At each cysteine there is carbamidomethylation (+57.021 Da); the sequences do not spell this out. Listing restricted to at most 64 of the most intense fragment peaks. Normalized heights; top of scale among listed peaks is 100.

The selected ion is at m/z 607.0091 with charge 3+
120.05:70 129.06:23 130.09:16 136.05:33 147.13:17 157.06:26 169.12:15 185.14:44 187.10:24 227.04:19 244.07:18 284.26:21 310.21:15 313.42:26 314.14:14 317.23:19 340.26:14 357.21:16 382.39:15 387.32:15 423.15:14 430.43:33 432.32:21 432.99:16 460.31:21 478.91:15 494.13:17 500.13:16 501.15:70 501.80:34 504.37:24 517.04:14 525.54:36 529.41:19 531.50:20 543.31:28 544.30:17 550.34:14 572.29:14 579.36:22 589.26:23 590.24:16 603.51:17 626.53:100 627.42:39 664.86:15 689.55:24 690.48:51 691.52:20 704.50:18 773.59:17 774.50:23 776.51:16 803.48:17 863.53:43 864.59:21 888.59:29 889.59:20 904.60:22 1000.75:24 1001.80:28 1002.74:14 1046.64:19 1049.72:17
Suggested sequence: KVESVFLQDFPVLAAR (confidence 0.99)
Mods: none; Error: +0.8 ppm; Bonds covered: 10 of 15; Protein: WD-40 repeat protein (TGME49_234610, S8EWL0); Organism: Toxoplasma gondii; Observed mass: 1818.005 Da
Ions assigned:
- 317.23: y3
- 430.43: y4
- 529.41: y5
- 626.53: y6
- 773.59: y7
- 387.32: y7 2+
- 888.59: y8
- 357.21: b3
- 543.31: b5
- 690.48: b6
- 803.48: b7
- 1046.64: b9
- 340.26: b3-NH3
- 120.05: immonium F
- 627.42: y6 M+1
- 691.52: b6 M+1
- 889.59: y8 M+1

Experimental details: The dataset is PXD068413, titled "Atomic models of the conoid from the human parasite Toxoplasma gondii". The sample was obtained from Toxoplasma gondii. The protease used was trypsin. Note that the instrument was Orbitrap Eclipse. Low-resolution MS/MS; allow 0.5 m/z on fragment masses.